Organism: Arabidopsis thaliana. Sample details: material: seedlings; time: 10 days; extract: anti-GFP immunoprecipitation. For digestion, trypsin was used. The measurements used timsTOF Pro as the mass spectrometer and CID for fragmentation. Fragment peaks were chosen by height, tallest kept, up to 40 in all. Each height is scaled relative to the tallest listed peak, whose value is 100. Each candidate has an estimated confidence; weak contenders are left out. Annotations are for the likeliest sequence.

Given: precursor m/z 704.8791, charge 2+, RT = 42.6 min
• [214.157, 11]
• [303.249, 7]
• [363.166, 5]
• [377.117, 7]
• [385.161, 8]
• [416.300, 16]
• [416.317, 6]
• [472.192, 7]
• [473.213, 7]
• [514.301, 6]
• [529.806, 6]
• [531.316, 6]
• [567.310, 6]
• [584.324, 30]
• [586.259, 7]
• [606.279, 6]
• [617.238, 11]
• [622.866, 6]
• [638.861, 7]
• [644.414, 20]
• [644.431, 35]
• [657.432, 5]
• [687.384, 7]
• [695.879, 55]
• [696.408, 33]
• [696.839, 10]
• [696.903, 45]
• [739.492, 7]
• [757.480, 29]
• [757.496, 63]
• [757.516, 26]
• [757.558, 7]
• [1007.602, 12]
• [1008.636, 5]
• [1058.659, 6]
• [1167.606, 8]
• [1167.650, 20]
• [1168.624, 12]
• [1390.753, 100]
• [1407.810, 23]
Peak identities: 214.16 -> a2, 385.16 -> b3-NH3, 416.30 -> y3, 472.19 -> b4-NH3, 514.30 -> y4-NH3, 531.32 -> y4, 584.32 -> y9^2, 644.41 -> y5, 695.88 -> precursor-H2O^2, 739.49 -> y6-H2O, 757.50 -> y6, 1007.60 -> y8, 1167.61 -> y9
Candidate sequences:
* QLC[Carbamidomethyl]SYLLDLKR, very strong
Mods: carbamidomethylation on C3; Molecular formula: C62H105N17O18S; Calculated mass: 1407.7544 Da; Intensity explained: 36%; Cleavages seen: 6 of 10